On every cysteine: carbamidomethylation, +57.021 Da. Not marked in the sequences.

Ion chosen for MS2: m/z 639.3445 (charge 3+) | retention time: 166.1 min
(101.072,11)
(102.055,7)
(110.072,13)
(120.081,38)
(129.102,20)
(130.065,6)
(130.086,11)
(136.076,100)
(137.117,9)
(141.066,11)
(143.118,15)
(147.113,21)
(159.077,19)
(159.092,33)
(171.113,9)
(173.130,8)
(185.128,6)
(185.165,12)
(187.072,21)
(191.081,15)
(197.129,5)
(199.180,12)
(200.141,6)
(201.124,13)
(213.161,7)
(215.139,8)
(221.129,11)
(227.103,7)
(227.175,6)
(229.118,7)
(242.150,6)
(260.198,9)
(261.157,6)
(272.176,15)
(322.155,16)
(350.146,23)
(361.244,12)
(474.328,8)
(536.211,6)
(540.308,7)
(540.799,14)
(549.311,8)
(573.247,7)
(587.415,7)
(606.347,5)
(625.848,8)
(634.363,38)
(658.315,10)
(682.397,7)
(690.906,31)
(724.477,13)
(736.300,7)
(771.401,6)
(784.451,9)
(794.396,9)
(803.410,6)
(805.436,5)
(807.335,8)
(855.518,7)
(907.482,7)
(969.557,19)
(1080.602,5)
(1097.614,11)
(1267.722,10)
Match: GEYWLGLQNMHLLTLK, 99%
Error: +4.7 ppm
Share of listed intensity explained: 64%
From protein: Microfibril-associated glycoprotein 4 (MFAP4, P55083)
Protein positions: 108-123
Order taken from the database: G1-E2, Y3-W4, G6-L7
Assignments:
* 136.076 = immonium Y
* 634.363 = y11(2+)
* 159.092 = immonium W
* 690.906 = y12(2+)
* 187.072 = b2
* 147.113 = y1
* 129.102 = y1-18
* 159.077 = a2
* 969.557 = y8
* 143.118 = int(LG-28)
* 540.799 = y9-17(2+)
* 724.477 = y6
* 110.072 = immonium H
* 361.244 = y3
* 199.180 = int(LL-28)
* 1097.614 = y9
* 130.086 = y1-17
* 101.072 = immonium Q
* 1267.722 = y11
* 171.113 = int(LG)
* 260.198 = y2
* 474.328 = y4
* 549.311 = y9(2+)
* 215.139 = int(LT)
* 625.848 = y11-17(2+)
* 587.415 = y5
* 102.055 = immonium E
* 682.397 = y12-17(2+)
* 855.518 = y7
* 540.308 = y9-18(2+)
* 536.211 = b4
* 242.150 = int(LQ)
* 227.175 = int(LL)
* 197.129 = int(LT-18)

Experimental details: Organism of origin: Homo sapiens. Experimental condition: material: prostate tissue, FFPE radical prostatectomy; extract: whole cell protein extract, FASP digest; method: super-SILAC spike-in, SAX fractionation, Q Exactive. Frag. method: HCD.